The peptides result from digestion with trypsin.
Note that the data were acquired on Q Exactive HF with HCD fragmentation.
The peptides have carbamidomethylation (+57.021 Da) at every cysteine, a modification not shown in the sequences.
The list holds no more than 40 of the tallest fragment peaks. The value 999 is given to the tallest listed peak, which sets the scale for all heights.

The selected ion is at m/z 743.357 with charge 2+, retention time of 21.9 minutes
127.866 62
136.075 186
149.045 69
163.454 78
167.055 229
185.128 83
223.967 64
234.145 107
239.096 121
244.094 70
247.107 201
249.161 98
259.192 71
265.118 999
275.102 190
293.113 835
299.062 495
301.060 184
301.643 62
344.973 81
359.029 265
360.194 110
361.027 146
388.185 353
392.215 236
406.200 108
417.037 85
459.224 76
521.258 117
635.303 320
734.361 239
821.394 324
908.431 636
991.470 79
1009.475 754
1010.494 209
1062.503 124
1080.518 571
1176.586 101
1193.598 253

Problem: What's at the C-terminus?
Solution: That is lysine (K).

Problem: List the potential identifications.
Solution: EYLATSSVNEGTSK
Reliability: 0.99
Close rivals: nothing close

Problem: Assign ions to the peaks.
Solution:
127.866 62 ?
136.075 186 immonium Y
149.045 69 ?
163.454 78 ?
167.055 229 ?
185.128 83 LA internal
223.967 64 ?
234.145 107 y2
239.096 121 ?
244.094 70 NE internal
247.107 201 ?
249.161 98 ?
259.192 71 ?
265.118 999 a2
275.102 190 b2-H2O
293.113 835 b2
299.062 495 ?
301.060 184 ?
301.643 62 ?
344.973 81 ?
359.029 265 ?
360.194 110 ?
361.027 146 ?
388.185 353 b3-H2O
392.215 236 y4
406.200 108 b3
417.037 85 ?
459.224 76 b4-H2O
521.258 117 y5
635.303 320 y6
734.361 239 y7
821.394 324 y8
908.431 636 y9
991.470 79 y10-H2O
1009.475 754 y10
1010.494 209 ?
1062.503 124 y11-H2O
1080.518 571 y11
1176.586 101 y12-NH3
1193.598 253 y12